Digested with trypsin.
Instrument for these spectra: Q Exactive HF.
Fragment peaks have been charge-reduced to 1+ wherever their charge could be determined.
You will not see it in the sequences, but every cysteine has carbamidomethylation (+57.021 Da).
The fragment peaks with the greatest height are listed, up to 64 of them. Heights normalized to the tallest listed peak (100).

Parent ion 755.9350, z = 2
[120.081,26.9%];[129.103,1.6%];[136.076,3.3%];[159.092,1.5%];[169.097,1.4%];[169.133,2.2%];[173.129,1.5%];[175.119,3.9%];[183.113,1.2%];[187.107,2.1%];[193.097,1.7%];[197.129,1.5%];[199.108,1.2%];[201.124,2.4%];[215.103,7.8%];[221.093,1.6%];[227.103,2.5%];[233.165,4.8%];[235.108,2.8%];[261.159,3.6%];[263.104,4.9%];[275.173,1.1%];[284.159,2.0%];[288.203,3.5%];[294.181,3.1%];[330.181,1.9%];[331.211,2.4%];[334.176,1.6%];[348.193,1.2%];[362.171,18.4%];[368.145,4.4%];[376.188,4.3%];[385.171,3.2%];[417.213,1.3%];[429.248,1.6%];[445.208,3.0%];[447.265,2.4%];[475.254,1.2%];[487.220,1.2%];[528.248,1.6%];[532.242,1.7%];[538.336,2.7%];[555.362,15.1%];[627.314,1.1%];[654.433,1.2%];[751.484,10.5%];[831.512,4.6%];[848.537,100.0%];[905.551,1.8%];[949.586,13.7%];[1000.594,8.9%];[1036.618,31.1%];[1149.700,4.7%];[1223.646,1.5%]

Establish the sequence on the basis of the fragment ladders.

The precursor's neutral mass is 1509.855 Da, given m/z 755.9350 and charge 2+.

y ladder, read from the C-terminal end, beginning with water plus a proton (19.018):
y1 175.119: +156.101 = R
y2 288.203: +113.084 = L/I
y? 555.362: +267.159 = a gap (residues unknown)
y? 654.433: +99.071 = V
y? 751.484: +97.051 = P
y? 848.537: +97.053 = P
y? 949.586: +101.049 = T
y? 1036.618: +87.032 = S
y? 1149.700: +113.082 = L/I
MH+ minus the last y ion: 361.16 = a gap (residues unknown)

In the b series, reading runs from the N-terminus and begins at a proton (1.007):
b2 215.103: +214.096 = a gap that could be D + V
b3 362.171: +147.068 = F
b4 475.254: +113.083 = L/I

What the steps support is [214.096]FLSTPPV[267.159]LR; they leave the rest open. L stands for leucine or isoleucine, which have the same mass.

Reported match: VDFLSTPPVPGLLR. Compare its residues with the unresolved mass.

214.096 Da is VD, whose residues add up to 214.095.
267.159 Da is PGL, whose residues add up to 267.158.
Calculated mass 1509.856 Da; observed 1509.855 Da.

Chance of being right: 99%
Fragment assignments:
* 120.081 = imm F
* 169.133 = internal PV-CO
* 173.129 = internal LS-CO
* 175.119 = y1
* 183.113 = internal LS-H2O
* 187.107 = a2
* 197.129 = internal PV
* 199.108 = internal TP
* 201.124 = internal LS
* 215.103 = b2
* 233.165 = internal FL-CO
* 235.108 = internal DF-CO
* 261.159 = internal FL
* 263.104 = internal DF
* 288.203 = y2
* 294.181 = internal PPV
* 330.181 = internal FLS-H2O
* 334.176 = a3
* 348.193 = internal FLS
* 362.171 = b3
* 376.188 = internal DFL
* 475.254 = b4
* 538.336 = y5-NH3
* 555.362 = y5
* 654.433 = y6
* 751.484 = y7
* 831.512 = y8-NH3
* 848.537 = y8
* 949.586 = y9
* 1036.618 = y10
* 1149.700 = y11